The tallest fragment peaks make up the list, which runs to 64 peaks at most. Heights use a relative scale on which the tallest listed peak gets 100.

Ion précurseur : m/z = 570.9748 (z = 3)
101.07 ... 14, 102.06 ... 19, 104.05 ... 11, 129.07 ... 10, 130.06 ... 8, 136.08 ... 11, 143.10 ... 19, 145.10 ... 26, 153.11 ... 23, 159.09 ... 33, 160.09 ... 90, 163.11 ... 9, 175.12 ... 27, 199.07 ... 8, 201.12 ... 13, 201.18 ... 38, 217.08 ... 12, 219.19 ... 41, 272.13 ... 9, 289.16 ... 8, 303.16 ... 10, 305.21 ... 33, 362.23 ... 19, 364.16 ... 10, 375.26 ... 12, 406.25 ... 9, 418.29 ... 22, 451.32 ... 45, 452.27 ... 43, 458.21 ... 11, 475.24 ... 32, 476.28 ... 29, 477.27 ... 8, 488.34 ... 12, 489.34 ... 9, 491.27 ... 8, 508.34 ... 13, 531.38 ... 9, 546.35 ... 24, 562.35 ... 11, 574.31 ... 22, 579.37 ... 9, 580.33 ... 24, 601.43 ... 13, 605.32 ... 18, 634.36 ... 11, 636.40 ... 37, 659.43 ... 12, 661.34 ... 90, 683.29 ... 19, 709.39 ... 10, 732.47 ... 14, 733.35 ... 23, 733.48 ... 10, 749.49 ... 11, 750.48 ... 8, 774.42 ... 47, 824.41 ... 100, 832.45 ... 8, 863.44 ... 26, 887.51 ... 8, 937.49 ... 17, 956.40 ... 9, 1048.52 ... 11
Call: (itraq8)-FQEDIISVWNR, 99%
Mods: an iTRAQ 8-plex tag on the N-terminus | Formula: C71[13C]7H119N20[15N]O22 | Calculated monoisotopic mass: 1709.9044 Da | Mass error: -1.1 ppm | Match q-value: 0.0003 | Taxon: Penaeus vannamei | Measured neutral mass: 1709.903 Da | Order not shown by the fragments: F1-Q2
Assignments: 101.07 -> Imm-Q, 102.06 -> Imm-E, 159.09 -> Imm-W, 175.12 -> y1, 272.13 -> y2-NH3, 289.16 -> y2, 458.21 -> y3-NH3, 475.24 -> y3, 574.31 -> y4, 580.33 -> b2, 661.34 -> y5, 709.39 -> b3, 774.42 -> y6, 824.41 -> b4, 887.51 -> y7, 937.49 -> b5

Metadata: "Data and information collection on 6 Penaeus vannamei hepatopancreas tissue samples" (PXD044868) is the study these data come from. Taxon: Penaeus vannamei. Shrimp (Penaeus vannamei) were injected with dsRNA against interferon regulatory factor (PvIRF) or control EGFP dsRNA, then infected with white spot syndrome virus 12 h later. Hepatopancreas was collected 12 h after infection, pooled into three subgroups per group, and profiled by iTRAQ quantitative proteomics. Conditions of this sample: material: hepatopancreas; treatment: white spot syndrome virus infection; time: 12 h post infection. Protein digestion was performed with trypsin. MS instrument: Q Exactive HF.